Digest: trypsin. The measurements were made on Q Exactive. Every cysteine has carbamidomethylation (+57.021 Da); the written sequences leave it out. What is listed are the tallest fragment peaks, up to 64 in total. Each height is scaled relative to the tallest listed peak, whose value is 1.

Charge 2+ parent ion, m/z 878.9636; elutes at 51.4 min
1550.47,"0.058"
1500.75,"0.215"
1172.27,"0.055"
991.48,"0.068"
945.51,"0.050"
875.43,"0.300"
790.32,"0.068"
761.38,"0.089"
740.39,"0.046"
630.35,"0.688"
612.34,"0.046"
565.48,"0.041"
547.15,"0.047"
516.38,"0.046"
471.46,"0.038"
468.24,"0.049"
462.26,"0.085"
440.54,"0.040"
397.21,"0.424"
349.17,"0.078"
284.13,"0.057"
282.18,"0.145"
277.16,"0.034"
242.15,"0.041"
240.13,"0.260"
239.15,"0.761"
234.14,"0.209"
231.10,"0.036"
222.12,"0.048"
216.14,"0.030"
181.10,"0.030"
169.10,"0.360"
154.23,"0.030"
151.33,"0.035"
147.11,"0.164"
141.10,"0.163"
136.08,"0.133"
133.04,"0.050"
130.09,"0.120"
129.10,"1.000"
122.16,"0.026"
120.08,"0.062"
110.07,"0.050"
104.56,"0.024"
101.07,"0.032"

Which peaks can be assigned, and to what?
y1 +K (147.11), y2 +S (234.14), y3 +D (349.17), y4 +L (462.26), y6 +PA (630.35), y7 +M (761.38), y9 +TE (991.48), y14 (1500.75), y1-H2O (129.10), y1-NH3 (130.09), y2-H2O (216.14), y6-H2O (612.34), b2-H2O (239.15), b2-NH3 (240.13), a1 (101.07), internal-PA-CO (141.10), internal-PA (169.10), internal-TE (231.10), internal-PAL (282.18), internal-PALD (397.21)

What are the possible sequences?
QKPALDLTEMPALDSK [near certain]

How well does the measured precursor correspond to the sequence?
Since the calculated m/z is 878.9611, the error works out to +2.8 ppm.

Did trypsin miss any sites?
It has none.